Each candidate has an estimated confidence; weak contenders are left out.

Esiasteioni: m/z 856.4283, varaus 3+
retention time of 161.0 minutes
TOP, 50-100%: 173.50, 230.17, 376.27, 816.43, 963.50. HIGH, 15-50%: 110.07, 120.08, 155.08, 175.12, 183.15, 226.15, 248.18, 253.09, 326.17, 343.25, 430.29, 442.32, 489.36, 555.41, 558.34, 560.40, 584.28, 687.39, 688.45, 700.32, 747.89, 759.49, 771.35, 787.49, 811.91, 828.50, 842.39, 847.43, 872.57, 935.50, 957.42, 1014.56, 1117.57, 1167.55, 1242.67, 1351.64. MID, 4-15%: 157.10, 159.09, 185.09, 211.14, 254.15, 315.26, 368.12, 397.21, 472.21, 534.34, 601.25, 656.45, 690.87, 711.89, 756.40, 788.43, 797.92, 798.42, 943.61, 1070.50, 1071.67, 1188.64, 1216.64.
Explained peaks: [(816.43, "b5+"), (230.17, "cleaved tag"), (963.50, "b6+"), (957.42, "y8+"), (842.39, "y7+"), (110.07, "immonium H"), (155.08, "int PG"), (1117.57, "b8+"), (120.08, "immonium F"), (687.39, "b4+"), (1351.64, "y12+"), (183.15, "int PL-CO"), (558.34, "b3+"), (326.17, "int PLD"), (935.50, "a6+"), (700.32, "y5+"), (771.35, "y6+"), (584.28, "y10++"), (1167.55, "y10+"), (175.12, "y1+"), (430.29, "b2+"), (601.25, "y4+"), (472.21, "y3+"), (1216.64, "b9+"), (254.15, "int PGV"), (798.42, "b5-H2O+"), (1070.50, "y9+"), (788.43, "a5+"), (157.10, "int GV"), (185.09, "int PS"), (1188.64, "a9+"), (397.21, "int PLDA"), (211.14, "int PL")]
Best candidate: (tmt)-SLQEEFPGVPSPLDAAVEC(cam)HR (almost certain)
Elemental formula: C109[13C]4H176N29[15N]O36S
Theoretical neutral mass: 2566.2689 Da
Error: -2.3 ppm
Bonds covered: 16 of 20
Order not fixed by the main ion series: S1-L2, P7-G8, P10-S11, C19-H20
Likely interfering peptide: (tmt)-IVITGDADIDHDQALAQAIK(tmt) (3+, m/z 855.81): y1+ 376.27, b2+ 442.32, y2+ 489.36, b3+ 555.41, y3+ 560.40, b4+ 656.45, y4+ 688.45, y5+ 759.49, b6+ 828.50, y6+ 872.57, y7+ 943.61, b8+ 1014.56, y8+ 1071.67, b10+ 1242.67

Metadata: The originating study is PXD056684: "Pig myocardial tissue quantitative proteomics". The sample was prepared from Sus scrofa domesticus. Proteins were proteolysed with trypsin. The measurements used Orbitrap Fusion as the mass spectrometer and HCD for fragmentation.